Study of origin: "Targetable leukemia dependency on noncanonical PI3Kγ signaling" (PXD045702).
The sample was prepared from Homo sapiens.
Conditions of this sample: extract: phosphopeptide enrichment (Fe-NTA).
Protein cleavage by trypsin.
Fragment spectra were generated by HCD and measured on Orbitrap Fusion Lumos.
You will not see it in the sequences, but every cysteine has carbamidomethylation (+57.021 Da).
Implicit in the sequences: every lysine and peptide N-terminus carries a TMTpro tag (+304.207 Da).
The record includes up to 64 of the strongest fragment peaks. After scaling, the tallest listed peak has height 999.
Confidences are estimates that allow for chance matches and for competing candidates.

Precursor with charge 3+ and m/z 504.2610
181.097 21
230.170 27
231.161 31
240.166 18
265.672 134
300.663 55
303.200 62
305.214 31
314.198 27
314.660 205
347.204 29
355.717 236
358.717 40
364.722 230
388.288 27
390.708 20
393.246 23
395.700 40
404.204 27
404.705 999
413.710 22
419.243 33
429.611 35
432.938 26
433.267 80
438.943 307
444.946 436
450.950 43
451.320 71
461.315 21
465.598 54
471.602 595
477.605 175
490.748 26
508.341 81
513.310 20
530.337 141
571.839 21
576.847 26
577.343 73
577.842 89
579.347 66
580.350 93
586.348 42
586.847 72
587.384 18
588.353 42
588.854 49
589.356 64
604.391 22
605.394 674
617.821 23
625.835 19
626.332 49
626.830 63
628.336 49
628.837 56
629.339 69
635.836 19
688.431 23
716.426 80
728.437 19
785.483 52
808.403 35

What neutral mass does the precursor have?
Computed: 1509.761 Da. Method: (m/z − 1.00728) × 3.

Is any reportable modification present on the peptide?
Yes, this peptide carries phosphorylation on S2 and phosphorylation on T4.

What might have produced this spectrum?
RS(ph)PT(ph)PGK
Probability correct: 0.99

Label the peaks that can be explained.
- y1, 451.320
- y2, 508.341
- y3, 605.394
- y3(2+), 303.200
- b1, 461.315
- b1(2+), 231.161
- b2(2+), 314.660
- y3-H2O, 587.384
- y4-H3PO4, 688.431
- y5-H3PO4, 785.483
- y5-H3PO4(2+), 393.246
- b2-H3PO4, 530.337
- b2-H3PO4(2+), 265.672
- b3-H3PO4(2+), 314.198
- b4-H3PO4, 808.403
- b4-H3PO4(2+), 404.705
- precursor-H3PO4(3+), 471.602
- cleaved tag, 305.214